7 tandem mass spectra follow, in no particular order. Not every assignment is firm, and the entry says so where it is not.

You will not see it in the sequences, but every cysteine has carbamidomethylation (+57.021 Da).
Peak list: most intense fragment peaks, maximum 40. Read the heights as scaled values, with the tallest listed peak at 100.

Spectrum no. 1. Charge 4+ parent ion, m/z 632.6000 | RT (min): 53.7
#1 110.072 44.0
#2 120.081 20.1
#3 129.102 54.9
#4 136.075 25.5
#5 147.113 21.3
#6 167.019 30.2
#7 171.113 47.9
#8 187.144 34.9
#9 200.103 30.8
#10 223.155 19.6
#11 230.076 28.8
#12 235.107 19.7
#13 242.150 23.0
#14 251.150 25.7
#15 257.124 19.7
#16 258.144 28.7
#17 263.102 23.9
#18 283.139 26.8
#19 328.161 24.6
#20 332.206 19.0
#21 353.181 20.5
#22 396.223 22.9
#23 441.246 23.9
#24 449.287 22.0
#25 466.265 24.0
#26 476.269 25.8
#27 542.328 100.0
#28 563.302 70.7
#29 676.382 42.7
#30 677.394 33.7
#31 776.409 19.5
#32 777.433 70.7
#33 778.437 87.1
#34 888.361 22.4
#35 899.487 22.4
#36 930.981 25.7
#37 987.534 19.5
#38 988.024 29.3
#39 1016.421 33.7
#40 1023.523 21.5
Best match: LGAQALLGAAKM(+15.99)LLHSEQHPGQLK (prob. 0.90)
Protein match: Pyrroline-5-carboxylate reductase 1, mitochondrial (PYCR1, P32322)
Assignments: 542.328 is y5 | 778.437 is b9-NH3 | 129.102 is y1-H2O | 171.113 is b2 | 110.072 is Imm-H | 200.103 is internal-GAA | 283.139 is internal-PGQ | 930.981 is y17 2+ | 328.161 is internal-GAQA | 441.246 is b5 | 242.150 is b3 | 396.223 is internal-PGQL | 1023.523 is y9 | 147.113 is y1 | 353.181 is b4-NH3 | 257.124 is internal-GAQ | 987.534 is y18 2+

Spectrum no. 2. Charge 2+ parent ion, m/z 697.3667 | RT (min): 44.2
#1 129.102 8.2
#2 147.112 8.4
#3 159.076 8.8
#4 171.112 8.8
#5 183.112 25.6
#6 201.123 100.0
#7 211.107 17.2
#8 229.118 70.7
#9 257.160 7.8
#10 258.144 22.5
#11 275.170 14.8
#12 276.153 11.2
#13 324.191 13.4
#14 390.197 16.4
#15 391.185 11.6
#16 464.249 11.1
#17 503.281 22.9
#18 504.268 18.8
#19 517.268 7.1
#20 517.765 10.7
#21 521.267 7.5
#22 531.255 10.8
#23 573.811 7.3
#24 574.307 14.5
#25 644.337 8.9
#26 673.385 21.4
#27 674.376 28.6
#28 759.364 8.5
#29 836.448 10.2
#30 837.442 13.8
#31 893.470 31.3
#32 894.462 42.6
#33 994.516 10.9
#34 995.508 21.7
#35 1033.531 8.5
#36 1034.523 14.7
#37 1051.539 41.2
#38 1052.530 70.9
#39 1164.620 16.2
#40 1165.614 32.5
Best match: EVIGTGYGILDQ(+0.98)K (prob. 0.65); else EVIGTGYGILDQK isolated at M+1 (prob. 0.25)
Protein match: Protein canopy homolog 3 (CNPY3, Q9BT09)
Assignments (top candidate): 201.123 is a2 | 1052.530 is y10 | 229.118 is b2 | 894.462 is y8 | 1165.614 is y11 | 674.376 is y6 | 258.144 is y2-H2O | 995.508 is y9 | 504.268 is y4 | 211.107 is b2-H2O | 1034.523 is y10-H2O | 574.307 is y11-H2O 2+ | 837.442 is y7 | 324.191 is b3-H2O | 391.185 is y3 | 276.153 is y2 | 517.765 is y10-H2O 2+ | 171.112 is internal-IG | 159.076 is internal-GT | 759.364 is b8-H2O | 147.112 is y1 | 129.102 is y1-H2O

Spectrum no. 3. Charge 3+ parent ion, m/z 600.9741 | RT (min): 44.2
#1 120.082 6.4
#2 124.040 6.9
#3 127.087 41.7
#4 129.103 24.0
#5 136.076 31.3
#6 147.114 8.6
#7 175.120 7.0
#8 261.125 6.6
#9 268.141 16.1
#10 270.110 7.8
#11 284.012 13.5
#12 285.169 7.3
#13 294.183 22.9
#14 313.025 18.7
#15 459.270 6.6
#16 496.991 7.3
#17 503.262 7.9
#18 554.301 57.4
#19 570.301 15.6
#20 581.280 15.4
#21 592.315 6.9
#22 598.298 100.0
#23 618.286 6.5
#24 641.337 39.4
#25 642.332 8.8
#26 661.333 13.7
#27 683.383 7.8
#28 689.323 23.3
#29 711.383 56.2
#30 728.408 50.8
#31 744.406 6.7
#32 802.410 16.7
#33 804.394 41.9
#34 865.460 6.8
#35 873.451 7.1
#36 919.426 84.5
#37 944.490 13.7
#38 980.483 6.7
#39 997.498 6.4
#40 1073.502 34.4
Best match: QRPSEIK(+43.01)DYSPYFK (prob. 0.99)
Protein match: Keratin, type I cytoskeletal 16 (KRT16, P08779)
Assignments: 598.298 is b5 | 919.426 is y7 | 554.301 is y4 | 711.383 is b6 | 804.394 is y6 | 641.337 is y5 | 1073.502 is y8-NH3 | 136.076 is Imm-Y | 129.103 is y1-H2O | 294.183 is y2 | 268.141 is b2-NH3 | 570.301 is a5 | 147.114 is y1 | 683.383 is a6 | 285.169 is b2 | 865.460 is b7-NH3 | 980.483 is b8-NH3 | 261.125 is internal-PY | 120.082 is Imm-F

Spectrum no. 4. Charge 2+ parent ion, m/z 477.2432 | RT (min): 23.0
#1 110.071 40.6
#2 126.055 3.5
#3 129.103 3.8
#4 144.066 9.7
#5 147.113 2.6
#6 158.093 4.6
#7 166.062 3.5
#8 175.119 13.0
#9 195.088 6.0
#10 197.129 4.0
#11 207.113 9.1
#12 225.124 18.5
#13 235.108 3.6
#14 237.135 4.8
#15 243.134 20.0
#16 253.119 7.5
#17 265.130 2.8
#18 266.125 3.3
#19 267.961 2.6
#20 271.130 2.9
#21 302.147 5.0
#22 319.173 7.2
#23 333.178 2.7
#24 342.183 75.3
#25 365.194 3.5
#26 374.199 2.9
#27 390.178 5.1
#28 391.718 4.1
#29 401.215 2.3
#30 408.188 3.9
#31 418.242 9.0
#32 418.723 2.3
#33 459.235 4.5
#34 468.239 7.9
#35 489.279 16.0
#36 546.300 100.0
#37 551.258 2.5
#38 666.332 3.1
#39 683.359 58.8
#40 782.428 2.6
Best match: (+42.01)-EVHGAVGSR (prob. 0.99)
Protein match: Myelin protein P0 (MPZ, P25189)
Assignments: 546.300 is y6 | 342.183 is y7 2+ | 683.359 is y7 | 110.071 is Imm-H | 243.134 is a2 | 489.279 is y5 | 175.119 is y1 | 144.066 is a1 | 418.242 is y4 | 468.239 is precursor-H2O 2+ | 253.119 is b2-H2O | 319.173 is y3 | 195.088 is internal-HG | 390.178 is b3-H2O | 302.147 is y3-NH3 | 237.135 is internal-VH | 158.093 is y1-NH3 | 391.718 is y8 2+ | 408.188 is b3 | 365.194 is internal-VHGA | 266.125 is internal-HGA | 666.332 is y7-NH3 | 271.130 is b2 | 333.178 is y7-H2O 2+ | 782.428 is y8 | 401.215 is y4-NH3

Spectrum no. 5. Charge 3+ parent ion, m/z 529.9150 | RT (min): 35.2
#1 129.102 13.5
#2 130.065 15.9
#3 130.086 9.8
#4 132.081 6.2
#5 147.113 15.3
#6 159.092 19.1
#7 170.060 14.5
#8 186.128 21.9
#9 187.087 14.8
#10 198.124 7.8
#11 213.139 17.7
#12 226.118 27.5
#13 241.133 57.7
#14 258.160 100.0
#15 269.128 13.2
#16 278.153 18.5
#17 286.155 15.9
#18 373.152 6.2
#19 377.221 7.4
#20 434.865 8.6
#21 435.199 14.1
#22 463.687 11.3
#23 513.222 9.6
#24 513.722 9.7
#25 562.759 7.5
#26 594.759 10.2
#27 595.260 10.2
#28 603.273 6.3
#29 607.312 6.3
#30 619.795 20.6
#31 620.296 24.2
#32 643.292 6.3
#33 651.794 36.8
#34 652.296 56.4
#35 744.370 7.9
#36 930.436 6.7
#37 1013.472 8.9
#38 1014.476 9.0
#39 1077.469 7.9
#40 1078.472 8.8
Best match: WVPQM(+15.99)ADHTEVMK (prob. 0.99)
Protein match: 3-hydroxy-3-methylglutaryl-CoA lyase, cytoplasmic (HMGCLL1, Q8TB92)
Assignments: 258.160 is a2 | 652.296 is y11 2+ iso1 | 651.794 is y11 2+ | 620.296 is y11-CH4SO 2+ iso1 | 619.795 is y11-CH4SO 2+ | 159.092 is Imm-W | 278.153 is y2 | 286.155 is b2 | 147.113 is y1 | 129.102 is y1-H2O | 595.260 is y10-NH3 2+ iso1 | 594.759 is y10-NH3 2+ | 130.086 is y1-NH3 | 1014.476 is y9-CH4SO iso1 | 1013.472 is y9-CH4SO | 1078.472 is y9 iso1 | 434.865 is y11 3+ | 744.370 is y6 | 1077.469 is y9 | 377.221 is y3 | 930.436 is y8 | 607.312 is y5 | 603.273 is y10 2+ | 373.152 is internal-PQM(+15.99)

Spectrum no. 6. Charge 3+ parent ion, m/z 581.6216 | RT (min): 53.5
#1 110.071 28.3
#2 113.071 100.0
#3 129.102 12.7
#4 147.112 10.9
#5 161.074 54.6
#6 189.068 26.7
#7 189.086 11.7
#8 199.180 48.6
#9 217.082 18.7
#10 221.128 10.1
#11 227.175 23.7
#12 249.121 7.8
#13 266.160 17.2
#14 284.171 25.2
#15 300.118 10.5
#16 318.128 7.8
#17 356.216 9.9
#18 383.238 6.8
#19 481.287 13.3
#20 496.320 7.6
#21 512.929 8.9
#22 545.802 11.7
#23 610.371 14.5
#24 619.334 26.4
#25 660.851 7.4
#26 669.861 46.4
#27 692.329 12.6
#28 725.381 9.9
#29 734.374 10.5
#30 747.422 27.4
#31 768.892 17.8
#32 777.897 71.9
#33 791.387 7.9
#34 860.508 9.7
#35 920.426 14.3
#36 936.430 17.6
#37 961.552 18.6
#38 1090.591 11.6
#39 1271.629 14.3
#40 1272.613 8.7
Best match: GMSETFETLHNLVHK (prob. 0.99)
Protein match: Protein canopy homolog 3 (CNPY3, Q9BT09)
Assignments: 777.897 is y13 2+ | 161.074 is a2 | 669.861 is y11 2+ | 110.071 is Imm-H | 747.422 is y6 | 189.068 is b2 | 619.334 is y10 2+ | 284.171 is y2 | 217.082 is internal-SE | 961.552 is y8 | 768.892 is y13-H2O 2+ | 266.160 is y2-H2O | 610.371 is y5 | 129.102 is y1-H2O | 545.802 is y9 2+ | 189.086 is internal-SE-CO | 1090.591 is y9 | 147.112 is y1 | 300.118 is internal-SET-H2O | 734.374 is y12 2+ | 221.128 is internal-TF-CO | 725.381 is y12-H2O 2+ | 860.508 is y7 | 249.121 is internal-TF | 318.128 is internal-SET | 496.320 is y4 | 660.851 is y11-H2O 2+ | 383.238 is y3

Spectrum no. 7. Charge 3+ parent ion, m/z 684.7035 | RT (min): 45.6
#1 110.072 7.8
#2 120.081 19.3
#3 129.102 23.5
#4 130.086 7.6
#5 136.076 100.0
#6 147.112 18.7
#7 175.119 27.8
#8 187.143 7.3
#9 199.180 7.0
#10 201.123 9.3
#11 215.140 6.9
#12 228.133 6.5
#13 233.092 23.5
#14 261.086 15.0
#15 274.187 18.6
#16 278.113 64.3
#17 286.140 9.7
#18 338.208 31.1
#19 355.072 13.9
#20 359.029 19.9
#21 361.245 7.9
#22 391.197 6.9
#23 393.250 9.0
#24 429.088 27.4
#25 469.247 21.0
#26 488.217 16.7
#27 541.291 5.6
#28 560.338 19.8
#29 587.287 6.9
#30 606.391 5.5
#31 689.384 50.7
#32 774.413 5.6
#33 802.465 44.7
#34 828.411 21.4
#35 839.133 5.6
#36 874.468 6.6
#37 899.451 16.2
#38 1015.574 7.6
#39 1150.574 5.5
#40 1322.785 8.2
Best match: YNLNSHPPLNVLEQATIK isolated at M+1 (prob. 0.90)
Protein match: E3 ubiquitin-protein ligase UBR5 (UBR5, O95071)
Assignments: 136.076 is Imm-Y | 278.113 is b2 | 689.384 is y6 | 802.465 is y7 | 129.102 is y1-H2O | 560.338 is y5 | 147.112 is y1 | 488.217 is b4-NH3 | 261.086 is b2-NH3 | 1322.785 is y12 | 361.245 is y3 | 110.072 is Imm-H | 130.086 is y1-NH3 | 1015.574 is y9 | 187.143 is internal-TI-CO | 215.140 is internal-TI | 391.197 is b3 | 228.133 is internal-NL | 1150.574 is b10

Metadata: The sample was obtained from Homo sapiens. Peptides were produced with trypsin as the protease. Which fragmentation method? HCD.